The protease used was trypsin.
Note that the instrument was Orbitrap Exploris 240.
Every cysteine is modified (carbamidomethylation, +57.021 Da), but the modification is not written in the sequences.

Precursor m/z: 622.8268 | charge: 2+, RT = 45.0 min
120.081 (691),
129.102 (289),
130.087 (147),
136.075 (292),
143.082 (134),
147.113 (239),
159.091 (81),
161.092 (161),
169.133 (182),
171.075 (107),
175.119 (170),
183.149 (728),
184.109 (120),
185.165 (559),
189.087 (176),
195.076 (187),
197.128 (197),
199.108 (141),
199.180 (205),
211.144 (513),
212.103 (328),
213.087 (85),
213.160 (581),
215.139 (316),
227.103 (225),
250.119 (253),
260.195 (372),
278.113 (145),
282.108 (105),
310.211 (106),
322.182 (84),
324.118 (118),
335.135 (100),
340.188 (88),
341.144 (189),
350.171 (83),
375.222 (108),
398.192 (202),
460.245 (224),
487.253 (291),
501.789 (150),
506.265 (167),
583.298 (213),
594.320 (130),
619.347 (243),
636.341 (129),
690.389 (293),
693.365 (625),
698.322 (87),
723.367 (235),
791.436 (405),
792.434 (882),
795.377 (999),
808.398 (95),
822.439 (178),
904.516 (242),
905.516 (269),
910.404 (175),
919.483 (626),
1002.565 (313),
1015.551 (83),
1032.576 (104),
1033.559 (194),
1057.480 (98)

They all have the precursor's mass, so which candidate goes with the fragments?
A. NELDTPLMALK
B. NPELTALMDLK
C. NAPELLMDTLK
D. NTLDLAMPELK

The answer is NPELTALMDLK, option B. Matching b and y ions: 2 for A, 11 for B, 2 for C and 2 for D.

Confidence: highly likely
Peak annotations:
147.113,y1
260.195,y2
375.222,y3
506.265,y4
619.347,y5
690.389,y6
791.436,y7
904.516,y8
1033.559,y9
212.103,b2
341.144,b3
129.102,y1-H2O
130.087,y1-NH3
1015.551,y9-H2O
195.076,b2-NH3
324.118,b3-NH3
184.109,a2
340.188,int PEL
905.516,y8 13C